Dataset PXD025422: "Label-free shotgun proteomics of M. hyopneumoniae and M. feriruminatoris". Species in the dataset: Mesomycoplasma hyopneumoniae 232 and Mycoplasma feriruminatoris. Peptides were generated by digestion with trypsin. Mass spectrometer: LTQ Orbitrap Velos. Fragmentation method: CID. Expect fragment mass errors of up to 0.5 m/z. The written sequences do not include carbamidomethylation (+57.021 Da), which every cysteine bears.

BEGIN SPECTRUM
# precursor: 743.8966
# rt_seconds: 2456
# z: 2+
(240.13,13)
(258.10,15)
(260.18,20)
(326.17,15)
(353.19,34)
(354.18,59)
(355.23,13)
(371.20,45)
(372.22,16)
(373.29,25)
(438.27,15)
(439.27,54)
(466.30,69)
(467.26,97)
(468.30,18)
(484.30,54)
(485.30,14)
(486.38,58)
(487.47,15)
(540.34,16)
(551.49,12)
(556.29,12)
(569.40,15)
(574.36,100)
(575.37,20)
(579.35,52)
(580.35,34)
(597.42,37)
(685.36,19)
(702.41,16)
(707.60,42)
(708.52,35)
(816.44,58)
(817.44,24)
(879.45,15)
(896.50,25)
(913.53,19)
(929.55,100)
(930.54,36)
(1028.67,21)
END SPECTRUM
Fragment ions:
* 574.36 = y(5)
* 702.41 = y(6)
* 816.44 = y(7)
* 929.55 = y(8)
* 1028.67 = y(9)
* 258.10 = b(3)
* 372.22 = b(4)
* 913.53 = b(9)
* 556.29 = y(5)-H2O
* 685.36 = y(6)-NH3
* 240.13 = b(3)-H2O
* 354.18 = b(4)-H2O
* 540.34 = b(6)-H2O
* 896.50 = b(9)-NH3
* 575.37 = y(5) 13C
* 817.44 = y(7) 13C
* 930.54 = y(8) 13C
Peptide: IGSNSVLNQPQTTK [50%] or LGSNSVLNQPQTTK [50%]